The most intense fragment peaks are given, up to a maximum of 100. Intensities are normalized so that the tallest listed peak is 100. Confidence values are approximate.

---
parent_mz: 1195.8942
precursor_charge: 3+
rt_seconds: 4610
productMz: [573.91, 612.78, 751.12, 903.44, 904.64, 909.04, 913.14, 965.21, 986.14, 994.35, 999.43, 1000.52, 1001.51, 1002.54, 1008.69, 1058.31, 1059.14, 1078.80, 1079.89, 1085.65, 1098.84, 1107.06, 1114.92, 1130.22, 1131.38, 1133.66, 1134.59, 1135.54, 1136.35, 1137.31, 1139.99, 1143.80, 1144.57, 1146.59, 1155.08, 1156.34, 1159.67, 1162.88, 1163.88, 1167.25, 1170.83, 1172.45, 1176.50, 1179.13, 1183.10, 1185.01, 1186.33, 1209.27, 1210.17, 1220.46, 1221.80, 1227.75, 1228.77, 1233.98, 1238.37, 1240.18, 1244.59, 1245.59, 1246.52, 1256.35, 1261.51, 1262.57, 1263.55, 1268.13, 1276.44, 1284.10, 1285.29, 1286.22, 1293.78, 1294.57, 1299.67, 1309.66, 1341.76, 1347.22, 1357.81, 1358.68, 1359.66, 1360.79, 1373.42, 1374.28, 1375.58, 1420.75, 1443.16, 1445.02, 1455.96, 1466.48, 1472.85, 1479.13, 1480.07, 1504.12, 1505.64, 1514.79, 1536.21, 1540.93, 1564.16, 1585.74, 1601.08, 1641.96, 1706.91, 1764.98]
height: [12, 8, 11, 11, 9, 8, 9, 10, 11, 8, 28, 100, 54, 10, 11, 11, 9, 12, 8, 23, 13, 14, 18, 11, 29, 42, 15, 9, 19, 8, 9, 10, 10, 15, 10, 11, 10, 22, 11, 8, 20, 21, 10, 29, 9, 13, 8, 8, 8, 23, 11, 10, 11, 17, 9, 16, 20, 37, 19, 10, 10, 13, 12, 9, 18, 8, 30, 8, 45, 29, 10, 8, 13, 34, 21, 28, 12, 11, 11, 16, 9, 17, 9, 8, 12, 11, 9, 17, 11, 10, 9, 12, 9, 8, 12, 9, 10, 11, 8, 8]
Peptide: ADAQ[Deamidated]QNKFNKDQQSAFYEILNMPNLN[Deamidated]EEQR [very weak, 15%] or ADAQQ[Deamidated]NKFNKDQQSAFYEILNMPNLN[Deamidated]EEQR [very weak, 15%] or ADAQ[Deamidated]QNKFNKDQQSAFYEILNMPN[Deamidated]LNEEQR [very weak, 10%] or ADAQQ[Deamidated]NKFNKDQQSAFYEILNMPN[Deamidated]LNEEQR [very weak, 10%]
Localization is not certain.
Fragment matches (best match): 1000.52 is y8 | 1001.51 is y8 iso1 | 1293.78 is b22++ | 1245.59 is y10 | 1131.38 is y9 | 1358.68 is y11 | 1244.59 is b11-NH3 | 1246.52 is y10 iso1 | 1146.59 is b10 | 573.91 is b10++ | 1455.96 is b25++ | 1359.66 is y11 iso1 | 903.44 is y7 | 1058.31 is b18++ | 1261.51 is b11 | 1536.21 is y25++

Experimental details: Material from Homo sapiens was analysed. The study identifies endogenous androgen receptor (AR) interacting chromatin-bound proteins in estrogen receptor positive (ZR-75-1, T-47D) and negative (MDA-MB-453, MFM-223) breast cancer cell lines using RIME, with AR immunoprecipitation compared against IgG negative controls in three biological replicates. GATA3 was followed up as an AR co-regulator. Experimental condition: material: breast cancer cell line chromatin; extract: chromatin immunoprecipitation (RIME). Protein digestion was performed with trypsin. Instrument = LTQ Orbitrap Velos; fragmentation = CID. Fragment m/z values are accurate only to about 0.5.